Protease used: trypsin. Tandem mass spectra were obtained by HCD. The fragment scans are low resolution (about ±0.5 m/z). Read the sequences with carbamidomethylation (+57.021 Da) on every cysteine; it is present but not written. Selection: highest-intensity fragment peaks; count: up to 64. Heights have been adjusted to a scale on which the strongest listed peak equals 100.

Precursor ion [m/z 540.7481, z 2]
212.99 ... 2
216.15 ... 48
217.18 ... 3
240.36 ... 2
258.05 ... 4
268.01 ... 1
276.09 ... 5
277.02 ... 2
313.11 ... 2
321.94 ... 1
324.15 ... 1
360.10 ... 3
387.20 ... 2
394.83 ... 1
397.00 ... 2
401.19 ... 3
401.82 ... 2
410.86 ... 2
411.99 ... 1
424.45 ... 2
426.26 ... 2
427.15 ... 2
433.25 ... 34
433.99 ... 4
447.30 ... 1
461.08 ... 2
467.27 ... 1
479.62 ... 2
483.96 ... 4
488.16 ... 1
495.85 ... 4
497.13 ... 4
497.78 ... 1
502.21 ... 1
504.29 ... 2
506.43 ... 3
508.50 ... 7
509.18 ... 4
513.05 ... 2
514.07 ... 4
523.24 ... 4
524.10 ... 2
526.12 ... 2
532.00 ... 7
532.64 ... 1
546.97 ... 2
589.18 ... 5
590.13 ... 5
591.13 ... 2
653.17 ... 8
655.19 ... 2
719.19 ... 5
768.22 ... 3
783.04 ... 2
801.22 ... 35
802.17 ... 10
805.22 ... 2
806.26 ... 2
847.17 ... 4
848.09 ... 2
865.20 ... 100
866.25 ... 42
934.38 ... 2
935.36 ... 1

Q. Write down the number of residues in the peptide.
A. 9 residues long.

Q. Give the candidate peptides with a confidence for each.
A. SKPDM(+15.99)TEEK (almost certain, 99%)

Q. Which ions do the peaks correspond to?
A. 276.09 -> y2, 653.17 -> y5, 768.22 -> y6, 865.20 -> y7, 433.25 -> y7(2+), 497.13 -> y8(2+), 216.15 -> b2, 805.22 -> b7, 934.38 -> b8, 258.05 -> y2-H2O, 847.17 -> y7-H2O, 848.09 -> y7-H2O+i, 866.25 -> y7+i, 935.36 -> b8+i

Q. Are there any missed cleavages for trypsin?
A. Zero.

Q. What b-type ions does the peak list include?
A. b2, b7 and b8.

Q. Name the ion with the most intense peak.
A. It is y7 at m/z 865.20: the last 7 residues (PDMTEEK), charge 1+.